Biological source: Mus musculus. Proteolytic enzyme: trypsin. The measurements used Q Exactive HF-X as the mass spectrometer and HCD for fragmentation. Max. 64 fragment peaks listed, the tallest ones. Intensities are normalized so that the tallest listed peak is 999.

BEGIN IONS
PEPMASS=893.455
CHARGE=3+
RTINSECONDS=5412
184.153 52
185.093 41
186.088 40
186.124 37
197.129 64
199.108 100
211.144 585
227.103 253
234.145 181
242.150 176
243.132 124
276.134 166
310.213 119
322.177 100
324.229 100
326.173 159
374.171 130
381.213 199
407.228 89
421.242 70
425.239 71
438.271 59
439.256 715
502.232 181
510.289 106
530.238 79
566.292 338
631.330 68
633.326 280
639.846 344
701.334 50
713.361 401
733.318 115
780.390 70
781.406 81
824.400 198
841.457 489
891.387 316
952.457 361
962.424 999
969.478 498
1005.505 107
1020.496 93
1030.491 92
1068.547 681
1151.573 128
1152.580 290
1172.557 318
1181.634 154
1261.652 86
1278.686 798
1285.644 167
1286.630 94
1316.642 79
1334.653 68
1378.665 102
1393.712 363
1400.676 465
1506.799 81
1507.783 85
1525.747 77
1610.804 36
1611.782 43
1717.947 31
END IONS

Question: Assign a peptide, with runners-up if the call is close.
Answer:
  AKGEDTMSAAPLLDPIVQQFGQFSK: confident, 99%

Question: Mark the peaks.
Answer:
185.093: b4-NH3++
186.088: internal GQ
186.124: internal KG
211.144: internal PL
234.145: y2
276.134: internal QF
310.213: internal PIV
324.229: internal PLL
326.173: internal LDP
381.213: y3
425.239: internal DPIV
438.271: internal PIVQ
439.256: internal PLLD
530.238: b11++
566.292: y5
631.330: y11-NH3++
639.846: y11++
713.361: y6
733.318: b7
824.400: y7-NH3
891.387: b9
952.457: y8-NH3
962.424: b10
969.478: y8
1068.547: y9
1172.557: b12
1181.634: y10
1261.652: y11-NH3
1278.686: y11
1285.644: b13
1393.712: y12
1400.676: b14
1506.799: y13
1610.804: b16

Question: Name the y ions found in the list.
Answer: y2, y3, y5, y6, y8, y9, y10, y11, y12 and y13.

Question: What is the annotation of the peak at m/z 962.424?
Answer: Ion: b10. m/z: 962.424. Corresponds to the first 10 residues (AKGEDTMSAA), charge 1+.

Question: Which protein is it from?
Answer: Death-inducer obliterator 1 (Dido1, Q8C9B9), residues 1343 to 1367.

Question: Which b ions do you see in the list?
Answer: b7, b9, b10, b11, b12, b13, b14 and b16.